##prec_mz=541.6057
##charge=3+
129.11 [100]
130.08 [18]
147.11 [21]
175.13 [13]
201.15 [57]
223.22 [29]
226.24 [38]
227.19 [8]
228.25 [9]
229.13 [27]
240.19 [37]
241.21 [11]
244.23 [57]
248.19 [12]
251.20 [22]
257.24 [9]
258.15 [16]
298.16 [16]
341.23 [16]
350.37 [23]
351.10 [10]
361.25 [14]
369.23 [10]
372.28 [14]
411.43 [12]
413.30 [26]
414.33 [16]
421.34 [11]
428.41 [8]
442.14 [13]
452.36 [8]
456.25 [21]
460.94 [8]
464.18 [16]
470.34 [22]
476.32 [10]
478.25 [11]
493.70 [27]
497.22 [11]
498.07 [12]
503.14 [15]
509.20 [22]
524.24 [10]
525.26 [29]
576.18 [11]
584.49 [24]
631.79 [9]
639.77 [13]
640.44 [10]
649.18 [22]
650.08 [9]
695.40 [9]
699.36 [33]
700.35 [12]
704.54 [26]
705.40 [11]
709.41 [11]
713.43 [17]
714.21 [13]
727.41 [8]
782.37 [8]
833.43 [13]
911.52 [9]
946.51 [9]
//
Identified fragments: {"147.11": "y1 +K", "244.23": "y2 +P", "699.36": "y6", "350.37": "y6++", "229.13": "b2 +VE", "129.11": "y1-H2O", "226.24": "y2-H2O", "911.52": "y8-H3PO4", "201.15": "a2", "372.28": "y3 or b6++", "509.20": "precursor-H3PO4+++", "700.35": "y6 isotope"}
Proposed peptide: VEEKKET(ph)PTEKPK 99%
Mods: phosphorylation on T7 | Elemental formula: C67H116N17O27P | Mass error: -0.7 ppm | Bonds covered: 4 of 12 | Taxon: Mus musculus | Observed mass: 1621.795 Da | Residues the ladder does not order: V1-E2, E3-T7, P8-K11

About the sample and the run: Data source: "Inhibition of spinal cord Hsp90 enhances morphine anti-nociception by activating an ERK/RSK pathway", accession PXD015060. Taxonomy: Mus musculus. Sample conditions: material: spinal cord lysate; extract: SDS-PAGE gel slice, in-gel trypsin digest. The peptides were measured on Orbitrap Fusion Lumos. The fragment scans are low resolution (about ±0.5 m/z).